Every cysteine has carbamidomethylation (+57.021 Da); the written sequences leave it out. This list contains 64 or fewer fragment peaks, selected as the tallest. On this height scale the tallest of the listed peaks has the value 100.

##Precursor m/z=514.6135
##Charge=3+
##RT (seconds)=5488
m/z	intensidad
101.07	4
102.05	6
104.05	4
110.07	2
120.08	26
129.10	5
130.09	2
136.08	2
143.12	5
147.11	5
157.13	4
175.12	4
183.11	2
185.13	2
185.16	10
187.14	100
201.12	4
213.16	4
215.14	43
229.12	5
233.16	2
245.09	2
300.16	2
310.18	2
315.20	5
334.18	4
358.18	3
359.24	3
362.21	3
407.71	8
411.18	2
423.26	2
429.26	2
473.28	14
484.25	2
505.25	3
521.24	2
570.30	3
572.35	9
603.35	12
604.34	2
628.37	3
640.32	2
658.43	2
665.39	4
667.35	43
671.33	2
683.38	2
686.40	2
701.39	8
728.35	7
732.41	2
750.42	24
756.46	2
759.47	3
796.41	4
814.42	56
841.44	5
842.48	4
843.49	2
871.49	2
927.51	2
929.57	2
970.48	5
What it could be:
- MAAHFLGLEVNAIR (confident)
PTMs: none | Chemical formula: C69H112N20O18S | Precursor mass error: +0.2 ppm | Bonds covered: 8 of 13 | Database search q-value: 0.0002 | Neutral mass: 1540.819 Da
Fragment assignments: 120.08 immonium F; 473.28 y4; 572.35 y5; 701.39 y6; 728.35 b7; 102.05 immonium E; 970.48 b9; 841.44 b8; 104.05 immonium M; 175.12 y1; 359.24 y3; 871.49 y8; 110.07 immonium H; 683.38 y6-H2O; 411.18 b4; 671.33 b6
Likely interfering peptide: TLFPM(+15.99)LYK [z=2] - 147.11 y1; 215.14 b2; 310.18 y2; 362.21 b3; 423.26 y3; 570.30 y4; 667.35 y5; 814.42 y6

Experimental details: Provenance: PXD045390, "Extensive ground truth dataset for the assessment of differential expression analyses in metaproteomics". The digest was prepared with trypsin. Peptides were fragmented with HCD and the spectra were recorded on Orbitrap Exploris 480.